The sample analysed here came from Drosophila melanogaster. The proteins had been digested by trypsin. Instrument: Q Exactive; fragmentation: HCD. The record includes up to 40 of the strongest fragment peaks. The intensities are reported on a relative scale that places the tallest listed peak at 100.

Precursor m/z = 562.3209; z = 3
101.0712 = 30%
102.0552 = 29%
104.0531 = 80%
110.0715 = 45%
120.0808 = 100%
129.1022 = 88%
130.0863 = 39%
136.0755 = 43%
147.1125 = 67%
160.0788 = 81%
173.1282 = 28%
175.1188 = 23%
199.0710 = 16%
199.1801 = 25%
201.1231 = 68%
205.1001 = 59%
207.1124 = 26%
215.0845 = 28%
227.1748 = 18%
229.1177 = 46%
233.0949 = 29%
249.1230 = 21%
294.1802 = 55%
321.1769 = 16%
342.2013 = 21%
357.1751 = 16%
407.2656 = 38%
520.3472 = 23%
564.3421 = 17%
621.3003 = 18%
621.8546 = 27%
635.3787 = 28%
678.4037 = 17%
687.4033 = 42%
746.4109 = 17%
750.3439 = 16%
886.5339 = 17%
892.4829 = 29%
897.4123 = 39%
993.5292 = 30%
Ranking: {"ESIIDIQAKPVAVSSK": 0.90}
Modified residues: none
Theoretical neutral mass: 1683.9407 Da
Intensity explained: 28%
Organism: Drosophila melanogaster
Fragment ions: y1-H2O (129.1022), y1 (147.1125), y7 (687.4033), y1-NH3 (130.0863), immonium Q (101.0712), a1 (102.0552), y12^2 (621.8546), y11^2 (564.3421), y9 (886.5339), y13^2 (678.4037), b2-H2O (199.0710), y3 (321.1769)